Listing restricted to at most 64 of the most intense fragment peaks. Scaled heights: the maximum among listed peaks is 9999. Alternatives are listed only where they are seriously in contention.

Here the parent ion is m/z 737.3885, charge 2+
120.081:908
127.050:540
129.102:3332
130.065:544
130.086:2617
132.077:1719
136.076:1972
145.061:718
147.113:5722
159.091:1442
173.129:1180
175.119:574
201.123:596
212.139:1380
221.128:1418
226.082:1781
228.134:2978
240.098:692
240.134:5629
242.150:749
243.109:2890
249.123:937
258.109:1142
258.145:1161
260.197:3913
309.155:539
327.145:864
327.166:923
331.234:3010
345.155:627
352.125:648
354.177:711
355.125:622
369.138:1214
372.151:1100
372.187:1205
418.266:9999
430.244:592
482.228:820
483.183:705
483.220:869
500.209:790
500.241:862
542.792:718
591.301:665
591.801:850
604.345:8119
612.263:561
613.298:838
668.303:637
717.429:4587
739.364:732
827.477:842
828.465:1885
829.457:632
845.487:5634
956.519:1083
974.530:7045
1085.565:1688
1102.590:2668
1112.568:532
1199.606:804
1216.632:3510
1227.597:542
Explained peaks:
* 418.266 = y4
* 604.345 = y5
* 974.530 = y8
* 147.113 = y1
* 845.487 = y7
* 240.134 = b3-18
* 717.429 = y6
* 260.197 = y2
* 1216.632 = y10
* 129.102 = y1-18
* 331.234 = y3
* 228.134 = internal IN
* 243.109 = internal NQ
* 1102.590 = y9
* 130.086 = y1-17
* 828.465 = y7-17
* 1085.565 = y9-17
* 159.091 = imm. W
* 372.187 = b4
* 173.129 = internal SI-28
* 258.145 = b3
* 258.109 = internal QE
* 372.151 = internal NQE
* 956.519 = y8-18
* 483.220 = b5-17
* 327.145 = internal WSA-18
* 500.241 = b5
* 827.477 = y7-18
* 1199.606 = y10-17
* 500.209 = internal NQEQ
* 242.150 = internal QL
* 145.061 = b2
* 542.792 = y9-18(2+)
* 354.177 = b4-18
* 240.098 = internal QE-18
* 345.155 = internal WSA
* 201.123 = internal SI
* 612.263 = b6-17
* 127.050 = b2-18
Assignment: GSINQEQLWSALK 0.99
Molecular formula: C65H104N18O21
Theoretical neutral mass: 1472.7623 Da
Precursor error: +0.1 ppm
Explained intensity: 81%
Bond coverage: 11 of 12
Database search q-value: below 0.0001
Source protein: allantoinase (zgc:103559, A0A8P4GI96)
Position in protein: 292-304

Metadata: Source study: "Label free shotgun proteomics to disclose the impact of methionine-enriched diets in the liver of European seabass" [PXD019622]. Sample organism: Dicentrarchus labrax. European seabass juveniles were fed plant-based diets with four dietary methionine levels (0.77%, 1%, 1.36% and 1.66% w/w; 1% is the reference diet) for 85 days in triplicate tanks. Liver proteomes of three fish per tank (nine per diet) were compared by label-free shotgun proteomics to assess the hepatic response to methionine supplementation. The sample: material: liver; time: 85 days of feeding. Digest: trypsin. The experiment used Q Exactive as its mass spectrometer.